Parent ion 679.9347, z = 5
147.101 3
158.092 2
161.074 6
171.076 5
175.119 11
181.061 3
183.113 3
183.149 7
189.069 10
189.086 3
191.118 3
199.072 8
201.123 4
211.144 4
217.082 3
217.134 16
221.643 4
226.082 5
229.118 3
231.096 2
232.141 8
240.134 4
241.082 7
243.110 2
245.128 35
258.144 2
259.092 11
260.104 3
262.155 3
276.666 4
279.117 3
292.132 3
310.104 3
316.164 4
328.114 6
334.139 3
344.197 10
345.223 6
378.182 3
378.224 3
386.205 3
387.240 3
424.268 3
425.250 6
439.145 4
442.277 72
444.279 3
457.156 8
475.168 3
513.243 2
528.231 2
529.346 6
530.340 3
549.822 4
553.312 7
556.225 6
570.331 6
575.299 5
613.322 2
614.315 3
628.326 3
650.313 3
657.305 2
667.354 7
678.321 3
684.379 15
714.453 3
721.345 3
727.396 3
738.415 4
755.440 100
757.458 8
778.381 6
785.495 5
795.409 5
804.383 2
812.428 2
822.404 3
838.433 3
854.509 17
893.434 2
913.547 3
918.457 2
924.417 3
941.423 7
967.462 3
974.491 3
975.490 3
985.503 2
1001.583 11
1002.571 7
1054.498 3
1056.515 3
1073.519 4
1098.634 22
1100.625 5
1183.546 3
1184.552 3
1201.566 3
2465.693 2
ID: ESEEVEKQLEEVVFDHLHATAYQNQPLGR [fairly confident]
Molecular formula: C148H227N41O51
Explained intensity: 33%
Bonds covered: 11 of 28
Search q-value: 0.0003
Protein: mitochondrial processing peptidase (MMYC01_208510, A0A175VUV3)
Organism: Madurella mycetomatis
Measured neutral mass: 3394.637 Da
Residues the ladder does not order: E1-S2, V5-E10, E11-A21
Identified fragments: 158.09 y1-NH3; 175.12 y1; 189.09 a2; 199.07 b2-H2O; 217.08 b2; 221.64 y4^2+; 232.14 y2; 328.11 b3-H2O; 345.22 y3; 386.21 int. EKQ; 424.27 y4-H2O; 425.25 y4-NH3; 442.28 y4; 457.16 b4-H2O; 475.17 b4; 513.24 int. FDHL; 553.31 y5-NH3; 556.23 b5-H2O; 570.33 y5; 667.35 y6-NH3; 684.38 y6; 795.41 y7-NH3; 812.43 y7; 941.42 b8-H2O; 974.49 y25^3+; 975.49 y8; 1054.50 b9-H2O; 1183.55 b10-H2O; 1184.55 b10-H2O 13C; 1201.57 b10

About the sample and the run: Derived from Madurella mycetomatis. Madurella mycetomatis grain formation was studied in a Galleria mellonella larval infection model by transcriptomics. Sample conditions: strain: MM55; material: mycelia; treatment: iron limitation; time: 7 days; medium: iron-deplete yeast nitrogen base with glucose and glutamine, pH 6.5; extract: SDS lysate, FASP tryptic digest. The protease here was trypsin. Note that the data were acquired on Q Exactive with HCD fragmentation.